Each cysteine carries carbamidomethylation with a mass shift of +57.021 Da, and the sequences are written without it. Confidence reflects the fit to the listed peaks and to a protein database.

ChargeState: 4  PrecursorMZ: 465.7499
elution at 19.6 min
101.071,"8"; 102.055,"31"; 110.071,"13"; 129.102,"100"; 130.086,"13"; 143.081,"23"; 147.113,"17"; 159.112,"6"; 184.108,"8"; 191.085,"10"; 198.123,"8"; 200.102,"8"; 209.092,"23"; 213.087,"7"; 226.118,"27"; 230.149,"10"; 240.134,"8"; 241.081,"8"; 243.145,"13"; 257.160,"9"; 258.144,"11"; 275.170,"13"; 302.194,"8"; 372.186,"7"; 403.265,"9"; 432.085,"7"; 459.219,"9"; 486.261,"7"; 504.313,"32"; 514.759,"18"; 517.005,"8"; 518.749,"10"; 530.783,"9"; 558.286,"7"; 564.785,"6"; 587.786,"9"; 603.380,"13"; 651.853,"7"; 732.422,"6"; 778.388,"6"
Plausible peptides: {"NKESVNKAQEEVTKQK": "99%"}
Theoretical neutral mass: 1858.9749 Da; Mass error: -2.3 ppm
Fragment ions: 129.102 (y_1-H2O); 504.313 (y_4); 102.055 (immonium E); 226.118 (b_2-NH3); 147.113 (y_1); 243.145 (b_2); 275.170 (y_2); 603.380 (y_5); 130.086 (y_1-NH3); 258.144 (y_2-NH3); 530.783 (y_9++); 257.160 (y_2-H2O); 459.219 (b_4); 403.265 (y_3); 101.071 (immonium Q); 302.194 (y_5++); 651.853 (y_11++); 372.186 (b_3); 486.261 (y_8-H2O++); 558.286 (b_5); 564.785 (b_10++); 732.422 (y_6)

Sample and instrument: The sample comes from Homo sapiens. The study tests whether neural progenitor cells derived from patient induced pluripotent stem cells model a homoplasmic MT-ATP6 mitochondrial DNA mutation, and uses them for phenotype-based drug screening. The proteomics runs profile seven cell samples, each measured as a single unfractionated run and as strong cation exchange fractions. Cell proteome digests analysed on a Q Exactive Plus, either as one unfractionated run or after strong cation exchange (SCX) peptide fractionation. Conditions of this sample: method: strong cation exchange fractionation; extract: strong cation exchange peptide fraction; fraction: SCX fraction 5. enzyme=trypsin. Peptides were fragmented with HCD.